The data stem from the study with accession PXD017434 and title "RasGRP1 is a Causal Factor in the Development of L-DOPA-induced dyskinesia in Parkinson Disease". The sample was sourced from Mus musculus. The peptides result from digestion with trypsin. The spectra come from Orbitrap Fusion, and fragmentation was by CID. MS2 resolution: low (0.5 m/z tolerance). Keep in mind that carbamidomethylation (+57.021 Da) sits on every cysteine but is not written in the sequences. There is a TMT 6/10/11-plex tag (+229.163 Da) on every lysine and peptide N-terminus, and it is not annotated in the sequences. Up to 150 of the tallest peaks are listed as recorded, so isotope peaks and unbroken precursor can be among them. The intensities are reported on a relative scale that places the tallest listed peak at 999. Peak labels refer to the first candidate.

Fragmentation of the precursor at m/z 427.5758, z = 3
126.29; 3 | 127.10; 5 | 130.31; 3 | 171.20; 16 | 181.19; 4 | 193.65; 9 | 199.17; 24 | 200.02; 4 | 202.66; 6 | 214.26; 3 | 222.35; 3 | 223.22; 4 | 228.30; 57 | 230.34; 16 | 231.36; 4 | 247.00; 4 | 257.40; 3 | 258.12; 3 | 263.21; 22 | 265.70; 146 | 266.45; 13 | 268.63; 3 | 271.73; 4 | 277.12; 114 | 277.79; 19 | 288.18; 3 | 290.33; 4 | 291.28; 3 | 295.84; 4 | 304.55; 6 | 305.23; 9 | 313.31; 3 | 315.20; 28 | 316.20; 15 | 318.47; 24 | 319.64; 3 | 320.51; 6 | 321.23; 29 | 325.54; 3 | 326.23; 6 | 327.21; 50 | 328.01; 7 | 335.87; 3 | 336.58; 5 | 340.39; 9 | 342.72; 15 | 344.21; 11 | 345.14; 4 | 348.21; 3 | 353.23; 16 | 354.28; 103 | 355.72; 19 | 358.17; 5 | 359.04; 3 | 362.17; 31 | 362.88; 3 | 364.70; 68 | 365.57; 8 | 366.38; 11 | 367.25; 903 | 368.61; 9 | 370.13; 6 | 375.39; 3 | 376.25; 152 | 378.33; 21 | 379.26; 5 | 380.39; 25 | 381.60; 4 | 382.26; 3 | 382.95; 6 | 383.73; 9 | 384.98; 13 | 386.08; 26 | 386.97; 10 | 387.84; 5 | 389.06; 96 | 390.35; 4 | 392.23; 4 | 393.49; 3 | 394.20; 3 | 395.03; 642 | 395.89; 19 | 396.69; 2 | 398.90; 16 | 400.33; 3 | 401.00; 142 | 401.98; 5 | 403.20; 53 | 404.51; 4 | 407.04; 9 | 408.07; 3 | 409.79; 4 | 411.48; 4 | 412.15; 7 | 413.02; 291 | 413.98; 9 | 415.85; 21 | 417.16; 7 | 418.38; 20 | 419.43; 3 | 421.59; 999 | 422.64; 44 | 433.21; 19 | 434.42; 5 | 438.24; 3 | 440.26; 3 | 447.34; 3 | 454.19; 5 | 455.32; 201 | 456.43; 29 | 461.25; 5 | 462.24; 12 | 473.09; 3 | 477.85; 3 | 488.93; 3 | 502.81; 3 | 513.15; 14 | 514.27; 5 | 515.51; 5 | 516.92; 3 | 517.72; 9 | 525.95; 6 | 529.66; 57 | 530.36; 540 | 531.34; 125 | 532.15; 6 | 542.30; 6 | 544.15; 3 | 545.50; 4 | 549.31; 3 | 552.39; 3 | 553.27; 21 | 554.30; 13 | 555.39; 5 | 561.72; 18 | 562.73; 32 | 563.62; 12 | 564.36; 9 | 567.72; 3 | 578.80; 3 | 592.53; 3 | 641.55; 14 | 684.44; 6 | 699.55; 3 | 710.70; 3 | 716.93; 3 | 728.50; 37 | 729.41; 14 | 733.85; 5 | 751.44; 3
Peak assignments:
530.36 → y3
265.70 → y3²⁺
728.50 → y5
364.70 → y5²⁺
386.08 → b1
553.27 → b2
455.32 → b2-H3PO4
228.30 → b2-H3PO4²⁺
327.21 → b4-H3PO4²⁺
367.25 → b4-H2O²⁺
415.85 → b5-H2O²⁺
277.12 → b2²⁺ or b3-H3PO4²⁺
376.25 → y1 or b4²⁺
395.03 → precursor-H3PO4³⁺
421.59 → precursor-H2O³⁺
386.97 → b1+i
456.43 → b2-H3PO4+i
531.34 → y3+i
729.41 → y5+i
Match: RS[Phospho]PTPGK, 0.99
Theoretical neutral mass: 1279.7055 Da
Mass error: +0.0 ppm
Share of listed intensity explained: 70%
Bond coverage: 3 of 6
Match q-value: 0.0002
Protein: Microtubule-associated protein 1A (Map1a, Q9QYR6)
Protein positions: 2602-2608
Taxon: Mus musculus
Neutral mass: 1279.706 Da
Order taken from the database: P3-T4, P5-K7